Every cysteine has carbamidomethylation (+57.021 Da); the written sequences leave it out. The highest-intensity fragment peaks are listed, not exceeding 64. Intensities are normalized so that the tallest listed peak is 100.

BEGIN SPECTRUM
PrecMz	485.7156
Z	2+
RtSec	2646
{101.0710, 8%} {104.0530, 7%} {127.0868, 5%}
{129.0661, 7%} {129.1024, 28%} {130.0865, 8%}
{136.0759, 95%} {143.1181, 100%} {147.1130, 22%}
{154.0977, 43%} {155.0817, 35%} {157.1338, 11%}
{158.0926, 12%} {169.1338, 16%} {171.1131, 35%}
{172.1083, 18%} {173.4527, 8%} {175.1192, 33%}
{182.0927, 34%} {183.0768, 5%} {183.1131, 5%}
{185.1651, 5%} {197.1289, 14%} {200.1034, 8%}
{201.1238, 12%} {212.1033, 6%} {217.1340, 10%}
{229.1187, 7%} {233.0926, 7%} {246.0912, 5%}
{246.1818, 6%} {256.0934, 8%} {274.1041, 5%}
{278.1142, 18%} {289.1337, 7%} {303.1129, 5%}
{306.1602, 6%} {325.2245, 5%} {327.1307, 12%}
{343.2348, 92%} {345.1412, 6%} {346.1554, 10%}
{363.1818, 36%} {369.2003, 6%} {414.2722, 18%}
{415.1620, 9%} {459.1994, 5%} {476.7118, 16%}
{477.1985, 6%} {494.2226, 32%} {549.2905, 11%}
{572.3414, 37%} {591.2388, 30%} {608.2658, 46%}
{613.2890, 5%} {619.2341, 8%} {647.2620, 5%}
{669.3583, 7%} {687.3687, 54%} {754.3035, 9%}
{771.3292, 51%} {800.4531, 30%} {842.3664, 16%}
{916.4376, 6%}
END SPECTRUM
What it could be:
- QAYNMGMR 99%
Modifications: none
Chemical formula: C39H63N13O12S2
Monoisotopic mass: 969.4161 Da
Error: +0.6 ppm
Explained intensity: 43%
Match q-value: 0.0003
Measured neutral mass: 969.417 Da
Order not shown by the fragments: none
Labelled peaks:
- 136.08: imm Y
- 771.33: y6
- 608.27: y5
- 363.18: y3
- 182.09: b2-H2O
- 175.12: y1
- 494.22: y4
- 591.24: y5-NH3
- 278.11: int YN
- 172.11: a2
- 476.71: p-H2O++
- 842.37: y7
- 158.09: y1-NH3
- 346.16: y3-NH3
- 754.30: y6-NH3
- 200.10: b2
- 101.07: a1
- 289.13: y2-NH3
- 104.05: imm M
- 477.20: p-NH3++
- 306.16: y2
- 459.20: b4-H2O
- 183.08: b2-NH3
- 647.26: b6-H2O
- 246.09: int NM
- 303.11: int NMG
Likely co-fragmented peptide: AVIDGTAPVK, charge 2, m/z 485.78; its peaks: y1 147.11, b2 171.11, y2 246.18, y3 343.23, y4 414.27, y6 572.34, y7 687.37, y8 800.45

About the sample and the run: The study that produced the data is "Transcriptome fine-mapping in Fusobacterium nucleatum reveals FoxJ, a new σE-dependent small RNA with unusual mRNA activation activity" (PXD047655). The sample was obtained from Fusobacterium nucleatum subsp. nucleatum ATCC 23726. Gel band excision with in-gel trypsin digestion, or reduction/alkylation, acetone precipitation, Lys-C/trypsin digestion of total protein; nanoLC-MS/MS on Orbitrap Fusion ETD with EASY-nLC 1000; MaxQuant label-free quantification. Peptides were generated by digestion with trypsin. Instrument and fragmentation method: Orbitrap Fusion, HCD.